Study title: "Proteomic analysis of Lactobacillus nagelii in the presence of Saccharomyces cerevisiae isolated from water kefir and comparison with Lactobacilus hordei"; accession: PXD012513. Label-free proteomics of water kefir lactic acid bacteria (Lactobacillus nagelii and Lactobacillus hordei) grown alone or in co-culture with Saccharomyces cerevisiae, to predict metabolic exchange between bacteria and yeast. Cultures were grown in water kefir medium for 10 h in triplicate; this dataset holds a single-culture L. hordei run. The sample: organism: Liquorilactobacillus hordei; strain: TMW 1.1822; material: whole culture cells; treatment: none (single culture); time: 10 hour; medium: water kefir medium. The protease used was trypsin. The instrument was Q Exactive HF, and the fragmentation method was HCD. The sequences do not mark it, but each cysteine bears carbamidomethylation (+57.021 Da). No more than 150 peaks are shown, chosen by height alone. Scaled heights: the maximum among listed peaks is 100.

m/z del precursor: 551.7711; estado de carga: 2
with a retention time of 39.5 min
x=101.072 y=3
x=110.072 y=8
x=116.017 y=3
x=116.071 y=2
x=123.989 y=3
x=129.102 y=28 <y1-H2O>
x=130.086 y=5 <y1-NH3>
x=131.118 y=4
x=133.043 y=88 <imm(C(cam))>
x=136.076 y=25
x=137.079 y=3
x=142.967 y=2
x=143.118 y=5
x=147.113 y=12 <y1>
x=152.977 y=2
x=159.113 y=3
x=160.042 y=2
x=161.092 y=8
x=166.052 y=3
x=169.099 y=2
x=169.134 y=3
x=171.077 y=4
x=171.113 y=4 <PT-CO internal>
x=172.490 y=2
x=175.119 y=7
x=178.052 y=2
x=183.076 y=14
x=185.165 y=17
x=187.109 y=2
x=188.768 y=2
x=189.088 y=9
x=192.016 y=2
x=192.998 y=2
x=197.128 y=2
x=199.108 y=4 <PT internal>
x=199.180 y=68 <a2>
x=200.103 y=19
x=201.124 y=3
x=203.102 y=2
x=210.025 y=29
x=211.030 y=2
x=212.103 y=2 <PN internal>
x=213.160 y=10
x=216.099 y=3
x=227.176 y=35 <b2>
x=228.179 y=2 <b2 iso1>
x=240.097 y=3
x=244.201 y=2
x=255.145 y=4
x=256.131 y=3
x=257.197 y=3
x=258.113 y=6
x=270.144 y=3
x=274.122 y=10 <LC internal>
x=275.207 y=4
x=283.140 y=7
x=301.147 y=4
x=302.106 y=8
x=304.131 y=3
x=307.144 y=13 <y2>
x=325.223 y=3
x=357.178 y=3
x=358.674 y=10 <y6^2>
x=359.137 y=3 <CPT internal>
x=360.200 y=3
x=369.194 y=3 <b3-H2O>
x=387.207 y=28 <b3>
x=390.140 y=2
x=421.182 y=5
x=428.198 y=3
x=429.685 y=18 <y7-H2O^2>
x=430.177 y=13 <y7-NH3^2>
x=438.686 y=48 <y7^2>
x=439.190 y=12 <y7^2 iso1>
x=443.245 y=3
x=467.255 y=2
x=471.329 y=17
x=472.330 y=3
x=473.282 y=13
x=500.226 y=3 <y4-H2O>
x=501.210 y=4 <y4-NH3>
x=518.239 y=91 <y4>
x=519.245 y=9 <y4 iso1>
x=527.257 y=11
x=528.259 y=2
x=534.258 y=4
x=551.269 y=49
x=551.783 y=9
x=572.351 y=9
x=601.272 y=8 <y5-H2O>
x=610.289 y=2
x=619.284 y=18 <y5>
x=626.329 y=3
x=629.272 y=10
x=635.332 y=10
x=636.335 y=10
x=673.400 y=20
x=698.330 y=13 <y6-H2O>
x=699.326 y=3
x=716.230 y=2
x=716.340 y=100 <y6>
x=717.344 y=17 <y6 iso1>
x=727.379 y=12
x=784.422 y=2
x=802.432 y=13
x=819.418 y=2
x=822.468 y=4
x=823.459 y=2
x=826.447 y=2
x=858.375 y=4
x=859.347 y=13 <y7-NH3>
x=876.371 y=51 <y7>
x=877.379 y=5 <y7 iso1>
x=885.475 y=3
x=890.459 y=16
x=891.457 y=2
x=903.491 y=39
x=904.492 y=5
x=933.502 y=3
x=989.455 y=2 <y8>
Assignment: LLCPTPNCK [confident, 99%]
Modified residues: only the fixed ones | Elemental formula: C46H79N13O14S2 | Theoretical neutral mass: 1101.5311 Da | Cleavages seen: 7 of 8 | Observed mass: 1101.528 Da | Order not shown by the fragments: P6-N7